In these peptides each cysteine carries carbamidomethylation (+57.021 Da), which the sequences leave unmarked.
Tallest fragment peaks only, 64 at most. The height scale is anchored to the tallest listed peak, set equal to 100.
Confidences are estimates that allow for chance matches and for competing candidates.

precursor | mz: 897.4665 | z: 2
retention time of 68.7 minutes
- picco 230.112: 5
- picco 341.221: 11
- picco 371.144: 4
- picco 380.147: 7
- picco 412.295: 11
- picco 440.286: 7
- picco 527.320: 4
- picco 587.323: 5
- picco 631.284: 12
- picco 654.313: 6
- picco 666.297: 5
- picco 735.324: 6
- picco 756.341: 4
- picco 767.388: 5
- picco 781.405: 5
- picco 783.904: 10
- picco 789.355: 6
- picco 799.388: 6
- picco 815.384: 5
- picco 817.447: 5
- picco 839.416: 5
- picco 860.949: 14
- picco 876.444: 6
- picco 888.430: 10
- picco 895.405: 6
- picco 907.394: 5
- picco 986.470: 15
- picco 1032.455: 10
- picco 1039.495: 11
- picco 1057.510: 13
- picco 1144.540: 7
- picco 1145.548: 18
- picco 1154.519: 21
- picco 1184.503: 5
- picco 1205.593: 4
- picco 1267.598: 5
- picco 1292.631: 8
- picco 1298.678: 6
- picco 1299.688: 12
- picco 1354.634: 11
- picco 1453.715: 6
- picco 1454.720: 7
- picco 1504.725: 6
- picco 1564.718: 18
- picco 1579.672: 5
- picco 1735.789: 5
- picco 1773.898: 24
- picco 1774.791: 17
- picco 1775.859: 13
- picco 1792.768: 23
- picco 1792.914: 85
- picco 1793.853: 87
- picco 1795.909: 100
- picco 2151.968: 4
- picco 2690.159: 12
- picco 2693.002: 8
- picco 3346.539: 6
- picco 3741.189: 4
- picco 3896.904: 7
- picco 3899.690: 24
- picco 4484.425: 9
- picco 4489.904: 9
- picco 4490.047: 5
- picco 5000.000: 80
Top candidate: VQIVSLDEETSEFVAK, 0.90
Modifications: none
Molecular formula: C79H128N18O29
Calculated mass: 1792.9095 Da
Precursor mass error: +5.0 ppm
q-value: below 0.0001
Source protein: DDB1- and CUL4-associated factor 7 (EDS130_LOCUS16886, A0A816G1M6)
Protein positions: 53-68
Precursor neutral mass: 1792.918 Da
Order taken from the database: V1-Q2, T10-K16
Fragment annotation: 341.221 is b3, 412.295 is a4, 440.286 is b4, 527.320 is b5, 781.405 is y7, 783.904 is y14++, 839.416 is y15-NH3++, 1039.495 is y9, 1154.519 is y10, 1267.598 is y11, 1354.634 is y12, 1453.715 is y13, 1454.720 is y13 iso1

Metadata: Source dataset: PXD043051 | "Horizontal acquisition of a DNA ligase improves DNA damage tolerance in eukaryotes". The sample was sourced from Adineta vaga. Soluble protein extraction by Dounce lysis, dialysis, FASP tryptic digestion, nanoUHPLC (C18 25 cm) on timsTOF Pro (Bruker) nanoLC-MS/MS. Protease used: trypsin. Spectra were acquired on timsTOF Pro.